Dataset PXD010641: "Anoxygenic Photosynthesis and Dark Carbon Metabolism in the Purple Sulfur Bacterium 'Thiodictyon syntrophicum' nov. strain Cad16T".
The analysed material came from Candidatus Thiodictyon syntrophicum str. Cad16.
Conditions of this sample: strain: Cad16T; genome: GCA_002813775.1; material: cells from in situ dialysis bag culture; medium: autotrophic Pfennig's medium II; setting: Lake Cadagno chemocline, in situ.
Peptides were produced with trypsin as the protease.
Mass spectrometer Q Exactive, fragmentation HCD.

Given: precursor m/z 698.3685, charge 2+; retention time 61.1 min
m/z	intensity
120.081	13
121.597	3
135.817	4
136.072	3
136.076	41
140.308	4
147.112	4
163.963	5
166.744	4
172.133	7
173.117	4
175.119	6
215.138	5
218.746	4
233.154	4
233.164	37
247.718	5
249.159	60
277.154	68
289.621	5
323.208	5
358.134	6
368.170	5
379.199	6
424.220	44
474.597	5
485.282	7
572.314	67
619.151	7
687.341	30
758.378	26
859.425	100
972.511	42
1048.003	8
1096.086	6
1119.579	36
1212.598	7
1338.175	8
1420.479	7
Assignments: y1 +R 175.119; y5 485.282; y6 +S 572.314; y7 +D 687.341; y8 +A 758.378; y9 +T 859.425; y10 +I 972.511; y11 +F 1119.579; b2 +IY 277.154; b3 +F 424.220; a2 249.159; int. IT 215.138; immonium F 120.081; immonium Y 136.076
Peptide: IYFITADSPAAAR, probability 0.99
PTMs: none
Calculated monoisotopic mass: 1394.7194 Da
Share of listed intensity explained: 77%
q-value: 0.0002
Organism: Candidatus Thiodictyon
Measured neutral mass: 1394.722 Da